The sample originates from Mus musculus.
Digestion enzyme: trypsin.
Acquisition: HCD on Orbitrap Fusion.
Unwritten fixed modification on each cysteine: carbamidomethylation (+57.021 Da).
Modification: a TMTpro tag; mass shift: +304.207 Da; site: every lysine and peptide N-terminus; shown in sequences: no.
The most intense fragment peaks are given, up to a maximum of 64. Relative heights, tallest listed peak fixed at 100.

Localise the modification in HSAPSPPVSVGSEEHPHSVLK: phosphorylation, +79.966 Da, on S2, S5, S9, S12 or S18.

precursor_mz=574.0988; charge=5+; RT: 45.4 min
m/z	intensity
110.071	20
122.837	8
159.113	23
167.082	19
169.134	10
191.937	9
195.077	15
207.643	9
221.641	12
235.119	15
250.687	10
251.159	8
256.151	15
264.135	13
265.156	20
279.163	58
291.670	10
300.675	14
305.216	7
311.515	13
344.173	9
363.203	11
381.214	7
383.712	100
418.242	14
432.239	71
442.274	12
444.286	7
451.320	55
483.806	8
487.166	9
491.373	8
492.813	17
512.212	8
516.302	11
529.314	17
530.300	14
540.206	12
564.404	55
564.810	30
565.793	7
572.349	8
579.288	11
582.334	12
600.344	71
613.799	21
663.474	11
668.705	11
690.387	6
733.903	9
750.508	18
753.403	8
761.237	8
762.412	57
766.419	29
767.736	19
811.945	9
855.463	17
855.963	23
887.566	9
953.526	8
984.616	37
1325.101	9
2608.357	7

The site that agrees with b2++ at 265.156, b3++ at 300.675 and b3 at 600.344 is S5 and not S2. The signal assigned to b8++ at 579.288, y13++ at 855.463 and y15++ at 953.526 is compatible with S5 and not with S9. For b8++ at 579.288, y11++ at 762.412 and y13++ at 855.463, S5 gives a match and placement on S12 gives none. S5 is the site: HSAPS[Phospho]PPVSVGSEEHPHSVLK.

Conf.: very high
Ion assignments:
y1 451.32
y2 564.40
y3 663.47
y4 750.51
y5 887.57
y5++ 444.29
y6 984.62
y6++ 492.81
y9++ 690.39
y10++ 733.90
y11++ 762.41
y12++ 811.95
y13++ 855.46
y15++ 953.53
b1 442.27
b1++ 221.64
b2++ 265.16
b3 600.34
b3++ 300.68
b8++ 579.29
y6-H2O++ 483.81
y11-H2O++ 753.40
b2-H2O++ 256.15
b3-H2O 582.33
b3-H2O++ 291.67
b5-H3PO4 766.42
b5-H3PO4++ 383.71
b6-H3PO4++ 432.24
b8-H3PO4++ 530.30
b9-H2O++ 613.80
a3 572.35
int. HP 235.12
int. PPVS 381.21
immonium H 110.07
tag ion 305.22
y13++ M+1 855.96